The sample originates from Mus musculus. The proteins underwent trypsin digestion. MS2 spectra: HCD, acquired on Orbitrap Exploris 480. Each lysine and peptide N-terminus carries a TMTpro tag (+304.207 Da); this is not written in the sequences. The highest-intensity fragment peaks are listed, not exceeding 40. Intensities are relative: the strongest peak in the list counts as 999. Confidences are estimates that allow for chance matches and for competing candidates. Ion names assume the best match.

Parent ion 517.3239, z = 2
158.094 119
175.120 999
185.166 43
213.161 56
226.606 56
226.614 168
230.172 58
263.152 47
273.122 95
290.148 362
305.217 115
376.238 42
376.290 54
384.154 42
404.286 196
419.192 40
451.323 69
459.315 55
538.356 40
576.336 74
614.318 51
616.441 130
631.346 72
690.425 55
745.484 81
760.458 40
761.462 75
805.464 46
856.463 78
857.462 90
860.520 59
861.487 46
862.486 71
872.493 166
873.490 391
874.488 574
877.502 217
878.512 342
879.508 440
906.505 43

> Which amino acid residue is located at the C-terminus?
R, arginine.

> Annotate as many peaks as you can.
175.120 = y1 | 576.336 = b3 | 760.458 = b5 | 158.094 = y1-NH3 | 305.217 = whole tag

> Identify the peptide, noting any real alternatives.
AAELAVR [0.85]; ALEAAVR [0.05]
Different peptides fit this precursor.

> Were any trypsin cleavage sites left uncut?
Missed sites: 0.

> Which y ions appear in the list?
y1.

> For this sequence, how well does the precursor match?
Theory gives m/z 517.3199; the error is then +7.7 ppm.

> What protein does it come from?
DnaJ homolog subfamily C member 17 (Dnajc17, Q91WT4), residues 226 to 232.